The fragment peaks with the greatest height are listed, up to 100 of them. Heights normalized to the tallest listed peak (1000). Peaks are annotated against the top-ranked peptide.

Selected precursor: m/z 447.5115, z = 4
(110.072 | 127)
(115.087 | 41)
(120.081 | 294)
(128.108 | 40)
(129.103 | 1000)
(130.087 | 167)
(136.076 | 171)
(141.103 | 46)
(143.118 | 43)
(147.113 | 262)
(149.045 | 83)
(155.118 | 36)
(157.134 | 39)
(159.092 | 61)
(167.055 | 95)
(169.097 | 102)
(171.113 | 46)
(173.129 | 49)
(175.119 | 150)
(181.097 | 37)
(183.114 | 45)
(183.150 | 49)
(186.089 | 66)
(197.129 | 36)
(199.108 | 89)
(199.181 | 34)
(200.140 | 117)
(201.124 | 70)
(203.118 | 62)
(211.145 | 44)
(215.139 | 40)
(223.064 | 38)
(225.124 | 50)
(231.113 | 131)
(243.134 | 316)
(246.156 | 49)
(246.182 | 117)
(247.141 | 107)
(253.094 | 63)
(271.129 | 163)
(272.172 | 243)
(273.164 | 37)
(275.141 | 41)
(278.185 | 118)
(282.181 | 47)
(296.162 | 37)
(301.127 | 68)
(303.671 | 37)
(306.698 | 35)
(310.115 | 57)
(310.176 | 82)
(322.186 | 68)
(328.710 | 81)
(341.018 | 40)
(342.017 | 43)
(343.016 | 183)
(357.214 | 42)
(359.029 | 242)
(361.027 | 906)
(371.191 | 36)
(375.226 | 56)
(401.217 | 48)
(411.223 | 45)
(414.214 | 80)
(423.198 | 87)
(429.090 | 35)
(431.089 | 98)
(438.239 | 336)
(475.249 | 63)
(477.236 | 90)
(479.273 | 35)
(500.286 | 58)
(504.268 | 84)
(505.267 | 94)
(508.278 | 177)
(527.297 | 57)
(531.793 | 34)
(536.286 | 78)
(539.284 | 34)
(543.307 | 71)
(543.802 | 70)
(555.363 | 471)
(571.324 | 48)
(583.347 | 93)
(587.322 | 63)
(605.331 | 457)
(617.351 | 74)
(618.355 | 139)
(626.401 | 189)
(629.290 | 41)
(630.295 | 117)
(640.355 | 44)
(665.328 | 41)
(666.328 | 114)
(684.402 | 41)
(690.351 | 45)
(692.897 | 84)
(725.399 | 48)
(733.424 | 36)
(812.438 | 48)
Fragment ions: 147.11 is y1 | 310.18 is y2 | 411.22 is y3 | 508.28 is y4 | 605.33 is y5 | 733.42 is y6 | 692.90 is y12++ | 275.14 is b2 | 500.29 is b4 | 571.32 is b5 | 684.40 is b6 | 129.10 is y1-H2O | 130.09 is y1-NH3 | 587.32 is y5-H2O | 479.27 is y8-H2O++ | 543.31 is y9-H2O++ | 812.44 is b14-NH3++ | 247.14 is a2 | 282.18 is internal PAI | 296.16 is internal PPT | 371.19 is internal IQE | 539.28 is internal PAIQE | 120.08 is imm. F | 136.08 is imm. Y
Ranked matches:
#1 (+26.02)-TFKPAIQELKPPTYK (prob. 85%)
PTMs: an acetaldehyde adduct on the N-terminus; Precursor mass error: +7.8 ppm; Bonds covered: 11 of 14; Source protein: Small ribosomal subunit protein mS22 (MRPS22, P82650); Residues: 90-104

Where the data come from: Biological source: Homo sapiens. Recorded for this sample: strain: HEK293T; material: cells; treatment: bait: NME4. Proteolysis was carried out with trypsin. Acquisition details: instrument Q Exactive HF, fragmentation HCD.